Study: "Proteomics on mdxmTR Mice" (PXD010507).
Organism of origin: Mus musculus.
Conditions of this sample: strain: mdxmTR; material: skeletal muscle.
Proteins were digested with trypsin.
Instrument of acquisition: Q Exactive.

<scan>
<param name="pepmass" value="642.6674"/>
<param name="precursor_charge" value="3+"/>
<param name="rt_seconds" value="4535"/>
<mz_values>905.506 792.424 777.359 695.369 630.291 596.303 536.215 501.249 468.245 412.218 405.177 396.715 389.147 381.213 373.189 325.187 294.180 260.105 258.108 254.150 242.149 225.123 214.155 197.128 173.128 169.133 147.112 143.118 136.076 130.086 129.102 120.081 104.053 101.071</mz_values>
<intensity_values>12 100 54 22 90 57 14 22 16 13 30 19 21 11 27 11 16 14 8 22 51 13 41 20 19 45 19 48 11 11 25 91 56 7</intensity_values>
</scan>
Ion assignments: 101.07: Imm-Q; 104.05: Imm-M; 120.08: Imm-F; 129.10: y1-H2O; 130.09: y1-NH3; 143.12: a1; 147.11: y1; 169.13: int PV-CO; 197.13: int PV; 214.16: a2; 242.15: b2; 254.15: int PVG; 258.11: int QE; 260.11: int MQ; 294.18: y2; 325.19: int PVGA; 373.19: b3; 381.21: y3; 389.15: int MQE; 396.72: y8^2+; 405.18: int QEF; 412.22: int PVGAS; 468.25: y4; 501.25: b4; 536.22: int MQEF; 596.30: y6; 630.29: b5; 695.37: y7; 777.36: b6; 792.42: y8; 905.51: y9
Best match: [Carbamidomethyl]-LAMQEFMILPVGASSFK
ID confidence: 75%